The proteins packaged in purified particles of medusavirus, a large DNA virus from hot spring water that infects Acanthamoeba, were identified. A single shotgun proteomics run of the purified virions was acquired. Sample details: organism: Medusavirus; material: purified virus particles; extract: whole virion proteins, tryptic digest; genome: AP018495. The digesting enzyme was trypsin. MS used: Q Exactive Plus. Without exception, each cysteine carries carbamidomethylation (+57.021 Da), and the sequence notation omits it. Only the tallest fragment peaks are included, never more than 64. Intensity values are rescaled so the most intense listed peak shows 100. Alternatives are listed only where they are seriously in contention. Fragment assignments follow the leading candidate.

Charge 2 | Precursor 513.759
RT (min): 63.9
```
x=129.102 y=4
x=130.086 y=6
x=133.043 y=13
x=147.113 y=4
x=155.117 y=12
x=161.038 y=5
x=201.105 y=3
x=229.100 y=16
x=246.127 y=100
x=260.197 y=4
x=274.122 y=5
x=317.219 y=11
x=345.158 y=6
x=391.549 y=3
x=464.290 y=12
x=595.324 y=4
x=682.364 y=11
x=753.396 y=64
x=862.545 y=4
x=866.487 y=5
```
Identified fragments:
- 246.127: a2
- 753.396: y7
- 133.043: a1
- 464.290: y4
- 317.219: y3
- 682.364: y6
- 345.158: b3
- 130.086: y1-NH3
- 274.122: b2
- 866.487: y8
- 260.197: y2
- 129.102: y1-H2O
- 147.113: y1
- 595.324: y5
Match: CLASMFGIK
Assignment confidence: very high
Calculated mass: 1025.5038 Da
Intensity explained: 85%
Precursor neutral mass: 1025.503 Da